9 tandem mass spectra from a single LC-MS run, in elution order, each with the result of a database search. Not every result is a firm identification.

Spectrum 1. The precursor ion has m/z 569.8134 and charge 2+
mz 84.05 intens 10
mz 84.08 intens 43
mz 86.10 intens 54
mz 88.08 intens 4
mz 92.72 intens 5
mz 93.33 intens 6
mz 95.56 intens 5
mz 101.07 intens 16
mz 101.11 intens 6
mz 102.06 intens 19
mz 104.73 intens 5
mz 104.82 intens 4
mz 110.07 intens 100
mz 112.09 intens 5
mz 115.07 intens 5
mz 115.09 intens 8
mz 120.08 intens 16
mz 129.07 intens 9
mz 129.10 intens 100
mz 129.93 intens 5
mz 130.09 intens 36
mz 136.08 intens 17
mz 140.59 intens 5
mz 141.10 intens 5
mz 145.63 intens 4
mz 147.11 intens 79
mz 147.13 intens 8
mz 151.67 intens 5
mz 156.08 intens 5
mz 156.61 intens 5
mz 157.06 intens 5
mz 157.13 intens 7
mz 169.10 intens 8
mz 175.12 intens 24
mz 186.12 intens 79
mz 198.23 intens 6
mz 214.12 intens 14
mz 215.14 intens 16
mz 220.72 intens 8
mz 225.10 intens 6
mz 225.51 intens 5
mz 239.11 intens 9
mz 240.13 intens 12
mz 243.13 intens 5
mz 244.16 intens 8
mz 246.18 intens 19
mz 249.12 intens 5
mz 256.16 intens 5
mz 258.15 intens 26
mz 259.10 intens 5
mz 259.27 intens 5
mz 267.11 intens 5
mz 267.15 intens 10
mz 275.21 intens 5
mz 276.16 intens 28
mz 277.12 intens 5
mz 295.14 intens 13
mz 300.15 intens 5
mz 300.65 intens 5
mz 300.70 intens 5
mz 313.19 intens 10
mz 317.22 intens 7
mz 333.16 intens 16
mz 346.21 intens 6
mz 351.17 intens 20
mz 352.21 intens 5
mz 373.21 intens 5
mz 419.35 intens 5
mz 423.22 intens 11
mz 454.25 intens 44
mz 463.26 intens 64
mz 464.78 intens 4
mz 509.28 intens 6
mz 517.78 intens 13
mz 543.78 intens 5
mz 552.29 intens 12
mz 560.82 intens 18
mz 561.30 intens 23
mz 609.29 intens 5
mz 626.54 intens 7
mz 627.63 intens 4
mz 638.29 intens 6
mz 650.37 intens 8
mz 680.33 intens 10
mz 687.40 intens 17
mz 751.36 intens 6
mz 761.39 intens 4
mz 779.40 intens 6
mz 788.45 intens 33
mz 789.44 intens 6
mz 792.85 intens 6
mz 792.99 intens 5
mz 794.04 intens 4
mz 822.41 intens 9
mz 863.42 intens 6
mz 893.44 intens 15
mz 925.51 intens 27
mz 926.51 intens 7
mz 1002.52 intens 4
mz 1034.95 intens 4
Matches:
1) NVHTGELAAVK [very high]
Elemental formula: C49H83N15O16
Intensity explained: 63%
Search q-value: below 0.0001
Source protein: Mitogen-activated protein kinase kinase kinase kinase 5 (MAP4K5, Q9Y4K4)
Species: Homo sapiens
Identified fragments:
| m/z | ion |
|---|---|
| 110.07 | immonium H |
| 129.10 | y1-H2O |
| 147.11 | y1 |
| 186.12 | a2 |
| 463.26 | y9 2+ |
| 86.10 | immonium L/I |
| 454.25 | y9-H2O 2+ |
| 84.08 | immonium K-NH3 |
| 130.09 | y1-NH3 |
| 788.45 | y8 |
| 925.51 | y9 |
| 561.30 | precursor-NH3 2+ |
| 351.17 | b3 |
| 246.18 | y2 |
| 102.06 | immonium E |
| 560.82 | precursor-H2O 2+ |
| 687.40 | y7 |
| 333.16 | b3-H2O |
| 215.14 | int EL-CO |
| 893.44 | b9 |
| 214.12 | b2 |
| 84.05 | immonium E-H2O |
| 239.11 | int HT |
| 822.41 | b8 |
| 317.22 | y3 |
| 101.11 | immonium K |
| 638.29 | b6 |
| 751.36 | b7 |
| 256.16 | int LAA |
| 243.13 | int EL |

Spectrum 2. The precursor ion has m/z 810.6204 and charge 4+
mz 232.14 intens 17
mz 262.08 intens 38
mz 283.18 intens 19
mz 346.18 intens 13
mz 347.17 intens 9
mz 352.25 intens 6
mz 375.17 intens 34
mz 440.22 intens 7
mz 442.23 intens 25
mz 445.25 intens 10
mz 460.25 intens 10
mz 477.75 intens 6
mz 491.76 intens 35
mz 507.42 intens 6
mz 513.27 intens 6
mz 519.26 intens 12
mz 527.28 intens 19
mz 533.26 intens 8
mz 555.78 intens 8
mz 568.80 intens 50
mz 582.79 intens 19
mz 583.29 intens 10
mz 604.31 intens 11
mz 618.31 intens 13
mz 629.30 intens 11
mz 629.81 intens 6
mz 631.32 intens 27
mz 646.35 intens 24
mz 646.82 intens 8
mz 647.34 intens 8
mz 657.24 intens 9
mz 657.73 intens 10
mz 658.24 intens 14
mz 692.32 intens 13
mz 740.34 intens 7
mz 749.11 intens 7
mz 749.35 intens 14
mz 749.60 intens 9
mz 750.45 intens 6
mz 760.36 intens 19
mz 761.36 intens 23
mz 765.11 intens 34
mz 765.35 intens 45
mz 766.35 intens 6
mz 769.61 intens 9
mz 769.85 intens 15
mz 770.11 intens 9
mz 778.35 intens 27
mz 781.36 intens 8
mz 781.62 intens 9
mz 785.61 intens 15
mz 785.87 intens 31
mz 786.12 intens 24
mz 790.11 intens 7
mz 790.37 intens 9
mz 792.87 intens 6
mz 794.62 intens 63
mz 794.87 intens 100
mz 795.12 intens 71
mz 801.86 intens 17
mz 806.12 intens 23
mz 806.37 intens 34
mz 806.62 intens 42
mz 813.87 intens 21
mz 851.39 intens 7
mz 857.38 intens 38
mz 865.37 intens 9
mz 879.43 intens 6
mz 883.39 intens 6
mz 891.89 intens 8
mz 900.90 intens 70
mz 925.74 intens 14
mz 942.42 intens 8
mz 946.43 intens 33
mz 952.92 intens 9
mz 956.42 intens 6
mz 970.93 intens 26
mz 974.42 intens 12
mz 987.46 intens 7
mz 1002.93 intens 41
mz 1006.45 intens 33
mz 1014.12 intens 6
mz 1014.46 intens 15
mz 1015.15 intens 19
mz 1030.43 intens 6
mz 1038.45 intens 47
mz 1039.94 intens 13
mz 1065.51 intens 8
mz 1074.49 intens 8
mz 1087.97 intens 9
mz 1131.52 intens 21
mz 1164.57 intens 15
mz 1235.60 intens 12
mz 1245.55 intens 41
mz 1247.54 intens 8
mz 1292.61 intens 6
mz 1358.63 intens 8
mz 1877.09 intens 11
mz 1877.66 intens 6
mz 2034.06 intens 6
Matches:
1) LHAVDEELASSPVCM(+15.99)DSFQPMDDSLIAFR [low]
Identified fragments:
| m/z | ion |
|---|---|
| 794.87 | precursor-CH4SO 4+ M+1 |
| 795.12 | precursor-CH4SO 4+ M+2 |
| 900.90 | b17 2+ |
| 794.62 | precursor-CH4SO 4+ |
| 1038.45 | b19 2+ |
| 806.62 | precursor-NH3 4+ M+1 |
| 857.38 | b16 2+ |
| 806.37 | precursor-NH3 4+ |
| 806.12 | precursor-H2O 4+ |
| 1131.52 | y20 2+ |
| 582.79 | y10 2+ |
| 1164.57 | y10 |
| 974.42 | b18 2+ |
| 1087.97 | y19 2+ |
| 1065.51 | b10 |
| 891.89 | b17-H2O 2+ |
| 533.26 | b10 2+ |
| 646.82 | y11 2+ |
| 1292.61 | y11 |

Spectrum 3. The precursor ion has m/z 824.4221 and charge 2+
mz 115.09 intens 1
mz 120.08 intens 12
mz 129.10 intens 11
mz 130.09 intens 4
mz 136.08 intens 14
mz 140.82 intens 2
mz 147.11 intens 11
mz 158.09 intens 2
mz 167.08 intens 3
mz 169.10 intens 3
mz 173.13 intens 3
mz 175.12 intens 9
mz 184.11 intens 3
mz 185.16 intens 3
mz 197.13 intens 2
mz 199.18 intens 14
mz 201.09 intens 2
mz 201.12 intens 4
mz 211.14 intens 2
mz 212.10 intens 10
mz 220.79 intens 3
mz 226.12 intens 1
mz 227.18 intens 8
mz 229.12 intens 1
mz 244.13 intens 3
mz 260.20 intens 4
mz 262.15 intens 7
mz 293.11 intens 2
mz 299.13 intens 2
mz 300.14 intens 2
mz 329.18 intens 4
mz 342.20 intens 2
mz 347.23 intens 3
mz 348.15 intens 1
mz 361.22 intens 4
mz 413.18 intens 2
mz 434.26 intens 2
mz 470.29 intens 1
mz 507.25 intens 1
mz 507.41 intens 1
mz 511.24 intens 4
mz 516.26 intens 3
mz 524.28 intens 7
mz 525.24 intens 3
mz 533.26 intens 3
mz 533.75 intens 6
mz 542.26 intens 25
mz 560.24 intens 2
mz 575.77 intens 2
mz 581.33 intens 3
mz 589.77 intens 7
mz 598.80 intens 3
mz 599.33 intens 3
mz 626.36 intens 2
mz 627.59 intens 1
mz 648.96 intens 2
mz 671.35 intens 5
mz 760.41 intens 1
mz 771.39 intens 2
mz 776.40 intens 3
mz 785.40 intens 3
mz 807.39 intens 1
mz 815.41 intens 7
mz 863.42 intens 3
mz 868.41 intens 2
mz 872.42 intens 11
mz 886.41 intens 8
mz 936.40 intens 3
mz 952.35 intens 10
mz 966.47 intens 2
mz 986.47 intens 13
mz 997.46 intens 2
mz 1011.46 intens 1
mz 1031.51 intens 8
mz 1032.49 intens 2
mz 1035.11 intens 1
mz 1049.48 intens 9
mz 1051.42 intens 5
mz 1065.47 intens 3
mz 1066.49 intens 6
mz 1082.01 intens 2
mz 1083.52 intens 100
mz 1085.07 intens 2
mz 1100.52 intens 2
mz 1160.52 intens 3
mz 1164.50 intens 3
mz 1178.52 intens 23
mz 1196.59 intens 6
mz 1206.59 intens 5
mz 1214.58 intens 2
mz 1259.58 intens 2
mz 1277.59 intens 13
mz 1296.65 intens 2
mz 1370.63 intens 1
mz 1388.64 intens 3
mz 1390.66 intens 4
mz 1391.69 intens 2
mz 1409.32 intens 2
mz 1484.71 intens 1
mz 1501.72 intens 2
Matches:
1) EAFFSRVETFSSLK [high]
Elemental formula: C76H114N18O23
Intensity explained: 15%
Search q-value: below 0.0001
Source protein: Zinc finger C3HC-type protein 1 (ZC3HC1, Q86WB0)
Species: Homo sapiens
Identified fragments:
| m/z | ion |
|---|---|
| 120.08 | immonium F |
| 147.11 | y1 |
| 129.10 | y1-H2O |
| 815.41 | precursor-H2O 2+ |
| 1196.59 | b10-H2O |
| 260.20 | y2 |
| 130.09 | y1-NH3 |
| 347.23 | y3 |
| 1388.64 | b12 |
| 581.33 | y5 |
| 1501.72 | b13 |
| 434.26 | y4 |
| 201.09 | b2 |
| 966.47 | b8 |
| 1214.58 | b10 |
| 348.15 | b3 |
| 1484.71 | b13-NH3 |
| 1370.63 | b12-H2O |
Likely also present: IIDKEGDDYEVIPNSNFYVSR, 3+, precursor 825.07. Ions: y1 175.12, b2 227.18, y2 262.15, b3 342.20, y3 361.22, b4 470.29, y4 524.28, y5 671.35, b7 771.39, y6 785.40, y7 872.42, b8 886.41, y8 986.47, b9 1049.48, y9 1083.52, b10 1178.52, b11 1277.59, b12 1390.66

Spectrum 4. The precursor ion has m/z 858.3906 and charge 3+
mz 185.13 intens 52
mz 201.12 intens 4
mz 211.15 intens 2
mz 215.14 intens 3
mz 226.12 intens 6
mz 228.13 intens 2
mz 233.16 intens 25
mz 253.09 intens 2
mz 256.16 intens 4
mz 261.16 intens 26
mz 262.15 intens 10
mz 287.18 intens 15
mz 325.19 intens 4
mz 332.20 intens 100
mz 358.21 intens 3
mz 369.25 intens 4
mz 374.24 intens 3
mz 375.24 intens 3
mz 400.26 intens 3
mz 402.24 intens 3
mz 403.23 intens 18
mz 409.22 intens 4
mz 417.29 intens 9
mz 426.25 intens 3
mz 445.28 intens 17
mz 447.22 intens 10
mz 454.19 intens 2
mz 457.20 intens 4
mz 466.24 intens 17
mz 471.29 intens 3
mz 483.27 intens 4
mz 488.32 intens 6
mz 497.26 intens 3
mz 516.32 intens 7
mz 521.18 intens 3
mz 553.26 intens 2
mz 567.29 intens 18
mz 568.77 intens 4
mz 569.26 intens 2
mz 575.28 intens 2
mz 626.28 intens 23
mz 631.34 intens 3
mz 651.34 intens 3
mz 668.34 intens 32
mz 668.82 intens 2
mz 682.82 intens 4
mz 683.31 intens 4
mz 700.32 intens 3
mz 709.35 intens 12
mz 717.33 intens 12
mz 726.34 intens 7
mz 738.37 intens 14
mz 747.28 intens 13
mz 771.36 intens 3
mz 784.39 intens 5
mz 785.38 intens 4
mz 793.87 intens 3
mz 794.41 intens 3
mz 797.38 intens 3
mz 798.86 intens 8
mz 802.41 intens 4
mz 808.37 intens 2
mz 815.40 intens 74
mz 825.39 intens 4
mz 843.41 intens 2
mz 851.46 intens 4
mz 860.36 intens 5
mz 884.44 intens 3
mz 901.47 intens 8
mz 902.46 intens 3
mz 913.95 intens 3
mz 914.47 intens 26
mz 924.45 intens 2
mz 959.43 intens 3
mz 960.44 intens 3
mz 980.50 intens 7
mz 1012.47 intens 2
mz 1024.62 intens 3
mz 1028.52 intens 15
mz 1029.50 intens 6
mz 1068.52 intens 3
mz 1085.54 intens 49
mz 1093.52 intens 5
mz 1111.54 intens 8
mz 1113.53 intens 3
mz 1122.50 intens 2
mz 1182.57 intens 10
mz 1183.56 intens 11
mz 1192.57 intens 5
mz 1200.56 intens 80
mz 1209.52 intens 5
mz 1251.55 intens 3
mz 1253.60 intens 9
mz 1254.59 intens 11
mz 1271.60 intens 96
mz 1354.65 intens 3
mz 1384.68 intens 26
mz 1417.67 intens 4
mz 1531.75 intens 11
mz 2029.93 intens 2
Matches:
1) (-17.03)-QGLYRHPWDDISYVLPEHM(+15.99)SM [moderate]
2) (-17.03)-QGLYRHPWDDISYVLPEHMSM(+15.99) [very low]
Source protein: ATP-citrate synthase (ACLY, P53396)
Species: Homo sapiens
Identified fragments (top candidate):
| m/z | ion |
|---|---|
| 626.28 | b10 2+ |
| 738.37 | b6 |
| 747.28 | y6 |
| 717.33 | b12-H2O 2+ |
| 798.86 | b13-H2O 2+ |
| 726.34 | b12 2+ |
| 860.36 | y7 |
| 1209.52 | y10 |
| 568.77 | b9 2+ |
| 682.82 | b11 2+ |
| 521.18 | y4 |
| 1251.55 | b10 |
| 959.43 | y8 |
| 913.95 | b15 2+ |
| 1122.50 | y9 |

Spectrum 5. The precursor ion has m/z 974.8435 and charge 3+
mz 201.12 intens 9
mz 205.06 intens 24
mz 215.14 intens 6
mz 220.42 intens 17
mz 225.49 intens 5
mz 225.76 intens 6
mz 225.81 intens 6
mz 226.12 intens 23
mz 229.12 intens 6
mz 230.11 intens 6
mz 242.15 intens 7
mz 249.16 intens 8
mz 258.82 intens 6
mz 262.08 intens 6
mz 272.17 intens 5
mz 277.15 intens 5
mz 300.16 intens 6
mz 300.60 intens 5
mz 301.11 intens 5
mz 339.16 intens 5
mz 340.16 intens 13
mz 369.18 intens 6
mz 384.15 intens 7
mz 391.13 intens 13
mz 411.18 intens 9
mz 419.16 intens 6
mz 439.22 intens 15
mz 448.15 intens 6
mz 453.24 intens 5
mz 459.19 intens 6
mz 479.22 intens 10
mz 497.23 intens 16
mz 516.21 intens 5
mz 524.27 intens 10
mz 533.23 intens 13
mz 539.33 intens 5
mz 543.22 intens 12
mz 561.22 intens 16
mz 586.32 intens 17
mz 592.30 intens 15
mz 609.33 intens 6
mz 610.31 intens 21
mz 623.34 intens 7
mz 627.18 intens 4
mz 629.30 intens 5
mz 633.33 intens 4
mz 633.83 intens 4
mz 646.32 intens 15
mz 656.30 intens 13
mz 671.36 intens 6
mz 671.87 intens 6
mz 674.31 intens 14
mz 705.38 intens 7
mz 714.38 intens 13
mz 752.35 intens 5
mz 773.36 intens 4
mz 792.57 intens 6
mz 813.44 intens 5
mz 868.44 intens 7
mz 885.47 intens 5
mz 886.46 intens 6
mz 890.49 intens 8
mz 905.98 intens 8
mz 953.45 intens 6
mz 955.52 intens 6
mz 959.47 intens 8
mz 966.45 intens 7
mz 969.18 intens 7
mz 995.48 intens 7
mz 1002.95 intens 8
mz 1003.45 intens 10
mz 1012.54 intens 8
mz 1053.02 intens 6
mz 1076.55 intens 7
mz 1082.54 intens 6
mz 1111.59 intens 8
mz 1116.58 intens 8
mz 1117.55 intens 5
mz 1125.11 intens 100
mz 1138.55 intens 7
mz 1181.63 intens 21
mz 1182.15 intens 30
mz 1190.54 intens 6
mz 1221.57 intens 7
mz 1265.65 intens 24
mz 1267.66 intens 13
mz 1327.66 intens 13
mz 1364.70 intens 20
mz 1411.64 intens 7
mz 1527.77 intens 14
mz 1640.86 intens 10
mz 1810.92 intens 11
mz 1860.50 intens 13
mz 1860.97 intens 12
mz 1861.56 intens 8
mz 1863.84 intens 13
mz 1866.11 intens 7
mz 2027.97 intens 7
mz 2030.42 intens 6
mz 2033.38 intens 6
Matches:
1) M(+15.99)GGEGLLPQNVGLLYVGGYERPFAQIK [high]
Elemental formula: C133H208N34O38S
Intensity explained: 44%
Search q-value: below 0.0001
Source protein: mRNA-capping enzyme (RNGTT, O60942)
Species: Homo sapiens
Identified fragments:
| m/z | ion |
|---|---|
| 1125.11 | y20 2+ |
| 1265.65 | y11 |
| 205.06 | b2 |
| 1181.63 | y21 2+ |
| 610.31 | b7-CH4SO |
| 1364.70 | y12 |
| 561.22 | b6 |
| 497.23 | b6-CH4SO |
| 439.22 | int PQNV |
| 646.32 | a7 |
| 674.31 | b7 |
| 1527.77 | y13 |
| 656.30 | b7-H2O |
| 340.16 | int PQN |
| 391.13 | b4 |
| 533.23 | a6 |
| 543.22 | b6-H2O |
| 1640.86 | y14 |
| 1116.58 | y20-NH3 2+ |
| 905.98 | y16 2+ |
| 1012.54 | y18 2+ |
| 969.18 | precursor-NH3 3+ |
| 384.15 | b5-CH4SO |
| 955.52 | y17 2+ |
| 609.33 | int PQNVGL |
| 262.08 | b3 |
| 448.15 | b5 |
| 301.11 | int GGEG |
| 453.24 | int LPQN |
| 633.33 | y11 2+ |

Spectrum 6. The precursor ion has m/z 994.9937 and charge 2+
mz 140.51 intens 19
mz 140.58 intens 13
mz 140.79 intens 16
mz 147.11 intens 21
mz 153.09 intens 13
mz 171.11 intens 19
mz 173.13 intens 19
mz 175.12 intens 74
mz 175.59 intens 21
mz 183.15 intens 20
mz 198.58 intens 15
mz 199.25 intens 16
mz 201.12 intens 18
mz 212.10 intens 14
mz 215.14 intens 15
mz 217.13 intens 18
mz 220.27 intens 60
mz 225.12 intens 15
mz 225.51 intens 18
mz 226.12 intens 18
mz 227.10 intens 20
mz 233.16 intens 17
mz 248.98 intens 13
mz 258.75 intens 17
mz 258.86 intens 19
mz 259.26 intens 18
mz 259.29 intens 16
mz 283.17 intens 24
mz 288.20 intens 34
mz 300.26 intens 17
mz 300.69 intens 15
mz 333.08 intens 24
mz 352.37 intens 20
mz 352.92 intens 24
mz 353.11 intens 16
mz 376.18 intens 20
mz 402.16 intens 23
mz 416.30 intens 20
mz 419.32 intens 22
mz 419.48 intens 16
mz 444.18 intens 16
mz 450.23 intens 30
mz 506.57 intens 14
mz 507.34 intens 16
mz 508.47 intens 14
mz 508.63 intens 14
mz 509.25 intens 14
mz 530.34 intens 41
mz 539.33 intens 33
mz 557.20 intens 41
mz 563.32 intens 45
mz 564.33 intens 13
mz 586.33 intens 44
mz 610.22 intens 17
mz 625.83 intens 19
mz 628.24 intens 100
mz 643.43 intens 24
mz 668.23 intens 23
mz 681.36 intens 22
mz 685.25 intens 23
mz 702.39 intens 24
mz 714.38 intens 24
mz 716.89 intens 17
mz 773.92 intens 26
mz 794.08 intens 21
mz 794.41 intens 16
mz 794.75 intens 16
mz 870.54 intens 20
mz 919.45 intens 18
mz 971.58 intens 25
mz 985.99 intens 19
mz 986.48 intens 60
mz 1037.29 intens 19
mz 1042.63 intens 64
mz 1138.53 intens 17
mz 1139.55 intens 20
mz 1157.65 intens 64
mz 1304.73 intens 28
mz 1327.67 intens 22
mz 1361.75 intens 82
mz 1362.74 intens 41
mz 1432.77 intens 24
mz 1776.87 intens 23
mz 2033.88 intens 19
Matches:
1) (-17.03)-QLCDNAGFDATNILNKLR [very high]
Elemental formula: C85H137N25O28S
Intensity explained: 41%
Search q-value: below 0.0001
Source protein: T-complex protein 1 subunit eta (CCT7, Q99832)
Species: Homo sapiens
Identified fragments:
| m/z | ion |
|---|---|
| 628.24 | b6 |
| 1361.75 | y12 |
| 175.12 | y1 |
| 1042.63 | y9 |
| 1157.65 | y10 |
| 986.48 | precursor-NH3 2+ |
| 530.34 | y4 |
| 557.20 | b5 |
| 288.20 | y2 |
| 1304.73 | y11 |
| 773.92 | y14 2+ |
| 1432.77 | y13 |
| 333.08 | int CDN |
| 643.43 | y5 |
| 668.23 | b7-NH3 |
| 402.16 | int DATN |
| 685.25 | b7 |
| 416.30 | y3 |
| 870.54 | y7 |
| 985.99 | precursor-H2O 2+ |
| 610.22 | b6-H2O |
| 716.89 | y13 2+ |
| 225.12 | b2 |

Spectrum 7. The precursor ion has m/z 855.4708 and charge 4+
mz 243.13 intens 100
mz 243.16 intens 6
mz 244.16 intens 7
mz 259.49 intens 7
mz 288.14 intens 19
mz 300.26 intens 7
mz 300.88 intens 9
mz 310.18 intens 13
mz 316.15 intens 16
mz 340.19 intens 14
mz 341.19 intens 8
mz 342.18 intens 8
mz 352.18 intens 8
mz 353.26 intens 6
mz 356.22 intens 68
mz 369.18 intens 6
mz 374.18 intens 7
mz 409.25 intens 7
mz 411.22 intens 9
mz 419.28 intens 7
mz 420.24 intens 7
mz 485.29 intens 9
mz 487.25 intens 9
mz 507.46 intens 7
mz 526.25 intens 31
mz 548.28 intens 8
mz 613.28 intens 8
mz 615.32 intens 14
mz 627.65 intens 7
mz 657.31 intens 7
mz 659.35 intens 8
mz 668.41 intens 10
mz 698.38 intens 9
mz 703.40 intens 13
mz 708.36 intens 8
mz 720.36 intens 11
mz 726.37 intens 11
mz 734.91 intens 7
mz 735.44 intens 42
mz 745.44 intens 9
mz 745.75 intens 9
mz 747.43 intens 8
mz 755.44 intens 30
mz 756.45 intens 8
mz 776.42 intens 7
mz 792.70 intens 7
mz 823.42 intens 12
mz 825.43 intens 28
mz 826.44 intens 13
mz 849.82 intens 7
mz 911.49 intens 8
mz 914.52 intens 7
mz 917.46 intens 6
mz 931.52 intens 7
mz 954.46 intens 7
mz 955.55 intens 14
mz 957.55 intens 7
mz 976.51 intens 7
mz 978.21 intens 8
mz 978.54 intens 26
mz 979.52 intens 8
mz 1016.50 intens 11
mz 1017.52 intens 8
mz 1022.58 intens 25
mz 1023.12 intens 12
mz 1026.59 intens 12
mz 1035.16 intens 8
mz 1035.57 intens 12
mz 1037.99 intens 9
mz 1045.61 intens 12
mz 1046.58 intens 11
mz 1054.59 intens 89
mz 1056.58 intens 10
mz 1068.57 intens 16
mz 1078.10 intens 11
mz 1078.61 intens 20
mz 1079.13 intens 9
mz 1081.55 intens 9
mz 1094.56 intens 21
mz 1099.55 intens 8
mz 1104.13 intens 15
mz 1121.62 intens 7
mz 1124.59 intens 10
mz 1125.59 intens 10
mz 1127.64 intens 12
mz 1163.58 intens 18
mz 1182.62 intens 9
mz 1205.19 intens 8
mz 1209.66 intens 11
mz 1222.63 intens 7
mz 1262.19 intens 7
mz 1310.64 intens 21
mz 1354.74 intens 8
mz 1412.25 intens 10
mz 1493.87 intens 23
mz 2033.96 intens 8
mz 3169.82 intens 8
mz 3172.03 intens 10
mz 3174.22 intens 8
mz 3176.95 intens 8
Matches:
1) IEIMPELADSLVPM(+15.99)EIKPGISLATVSAVLHTK [high]
Elemental formula: C153H260N36O47S2
Intensity explained: 41%
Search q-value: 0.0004
Source protein: Integrator complex subunit 9 (INTS9, Q9NV88)
Species: Homo sapiens
Identified fragments:
| m/z | ion |
|---|---|
| 243.13 | b2 |
| 1054.59 | y20 2+ |
| 356.22 | b3 |
| 526.25 | int PELAD |
| 755.44 | y7 |
| 978.54 | y28 3+ M+1 |
| 1022.58 | y20-CH4SO 2+ |
| 1493.87 | y15 |
| 316.15 | int DSL |
| 1104.13 | y21 2+ |
| 955.55 | y9 |
| 340.19 | int PEL |
| 826.44 | b7 |
| 703.40 | y20 3+ |
| 1026.59 | y10 |
| 668.41 | y6 |
| 487.25 | b4 |
| 411.22 | int PELA |
| 747.43 | y15 2+ |
| 978.21 | y28 3+ |
| 613.28 | int PELADS |

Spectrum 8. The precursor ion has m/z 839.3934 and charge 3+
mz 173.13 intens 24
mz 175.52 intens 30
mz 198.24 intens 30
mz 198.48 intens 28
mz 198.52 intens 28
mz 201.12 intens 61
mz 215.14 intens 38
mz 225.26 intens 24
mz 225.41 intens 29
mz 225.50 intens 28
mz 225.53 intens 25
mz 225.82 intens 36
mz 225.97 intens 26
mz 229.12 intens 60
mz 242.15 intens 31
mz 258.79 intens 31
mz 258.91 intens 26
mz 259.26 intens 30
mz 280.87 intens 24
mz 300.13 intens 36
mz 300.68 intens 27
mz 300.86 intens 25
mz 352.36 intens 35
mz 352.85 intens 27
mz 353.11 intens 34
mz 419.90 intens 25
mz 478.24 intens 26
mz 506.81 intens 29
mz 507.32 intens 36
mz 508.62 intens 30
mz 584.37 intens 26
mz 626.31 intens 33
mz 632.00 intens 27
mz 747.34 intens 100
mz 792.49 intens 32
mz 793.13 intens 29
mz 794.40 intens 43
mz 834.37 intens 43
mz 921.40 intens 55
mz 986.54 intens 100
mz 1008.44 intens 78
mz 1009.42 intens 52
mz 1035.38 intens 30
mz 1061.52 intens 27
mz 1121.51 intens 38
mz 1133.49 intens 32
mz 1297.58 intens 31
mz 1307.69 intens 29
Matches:
1) SESGGLGVSMVEYVLSSSPGDSCLR [high]
Elemental formula: C104H170N28O40S2
Intensity explained: 21%
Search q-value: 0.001
Source protein: Pumilio homolog 1 (PUM1, Q14671)
Species: Homo sapiens
Identified fragments:
| m/z | ion |
|---|---|
| 747.34 | y7 |
| 1008.44 | y10 |
| 921.40 | y9 |
| 834.37 | y8 |
| 1121.51 | y11 |
| 1133.49 | b12 |
| 478.24 | y4 |

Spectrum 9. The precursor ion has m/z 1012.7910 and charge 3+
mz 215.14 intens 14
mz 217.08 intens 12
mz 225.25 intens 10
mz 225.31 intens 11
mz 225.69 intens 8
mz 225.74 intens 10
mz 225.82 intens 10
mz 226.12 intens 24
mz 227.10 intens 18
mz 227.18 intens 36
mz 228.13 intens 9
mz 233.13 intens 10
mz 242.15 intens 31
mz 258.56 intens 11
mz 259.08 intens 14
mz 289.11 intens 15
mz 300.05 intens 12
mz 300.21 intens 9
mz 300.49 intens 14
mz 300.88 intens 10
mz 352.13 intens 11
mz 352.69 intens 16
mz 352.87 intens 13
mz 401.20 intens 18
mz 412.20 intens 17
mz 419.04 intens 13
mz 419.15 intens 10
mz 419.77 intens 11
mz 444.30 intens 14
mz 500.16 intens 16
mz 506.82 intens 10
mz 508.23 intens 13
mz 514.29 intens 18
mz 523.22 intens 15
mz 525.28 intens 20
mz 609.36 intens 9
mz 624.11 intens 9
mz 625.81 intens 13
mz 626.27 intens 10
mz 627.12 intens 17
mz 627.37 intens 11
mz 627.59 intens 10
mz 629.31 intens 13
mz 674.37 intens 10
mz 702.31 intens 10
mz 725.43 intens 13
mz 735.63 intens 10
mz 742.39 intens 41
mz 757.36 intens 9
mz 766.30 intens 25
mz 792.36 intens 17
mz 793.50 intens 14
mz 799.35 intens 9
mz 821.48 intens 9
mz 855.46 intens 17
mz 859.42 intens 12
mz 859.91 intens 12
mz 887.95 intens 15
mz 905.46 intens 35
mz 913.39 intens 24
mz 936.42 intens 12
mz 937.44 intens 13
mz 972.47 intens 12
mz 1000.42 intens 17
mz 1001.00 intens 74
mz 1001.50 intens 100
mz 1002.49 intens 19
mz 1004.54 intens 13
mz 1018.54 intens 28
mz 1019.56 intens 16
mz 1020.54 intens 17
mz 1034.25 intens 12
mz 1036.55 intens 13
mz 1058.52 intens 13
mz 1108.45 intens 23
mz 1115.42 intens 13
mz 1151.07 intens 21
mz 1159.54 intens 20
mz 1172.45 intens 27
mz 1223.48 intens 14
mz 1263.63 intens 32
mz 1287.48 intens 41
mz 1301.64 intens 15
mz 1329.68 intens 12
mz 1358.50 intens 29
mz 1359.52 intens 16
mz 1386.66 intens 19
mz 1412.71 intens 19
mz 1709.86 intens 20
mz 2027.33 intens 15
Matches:
1) LLASEIYDILQSSNMADGDSFNEM(+15.99)NSR [high]
Elemental formula: C126H198N34O49S2
Intensity explained: 27%
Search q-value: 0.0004
Source protein: Armadillo repeat-containing protein 1 (ARMC1, Q9NVT9)
Species: Homo sapiens
Identified fragments:
| m/z | ion |
|---|---|
| 1287.48 | y11 |
| 227.18 | b2 |
| 905.46 | b8 |
| 1358.50 | y12 |
| 1018.54 | b9 |
| 1172.45 | y10 |
| 766.30 | y6 |
| 913.39 | y7 |
| 1108.45 | y10-CH4SO |
| 401.20 | int LASE |
| 514.29 | b5 |
| 1000.42 | y8 |
| 523.22 | y4 |
| 289.11 | int SSN |
| 1223.48 | y11-CH4SO |
| 1115.42 | y9 |
| 1329.68 | b12-NH3 |
| 936.42 | y8-CH4SO |
| 627.37 | b6 |
| 702.31 | y6-CH4SO |
| 609.36 | b6-H2O |

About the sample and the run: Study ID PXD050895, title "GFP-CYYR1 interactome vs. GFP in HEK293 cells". The biological material was derived from Homo sapiens. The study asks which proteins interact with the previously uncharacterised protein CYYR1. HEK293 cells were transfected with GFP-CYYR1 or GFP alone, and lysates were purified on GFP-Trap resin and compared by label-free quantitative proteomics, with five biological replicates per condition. Sample conditions: strain: HEK293; material: cell lysate; extract: GFP-Trap affinity pull-down. Protein digestion was performed with trypsin. Which instrument and fragmentation? Q Exactive HF-X and HCD.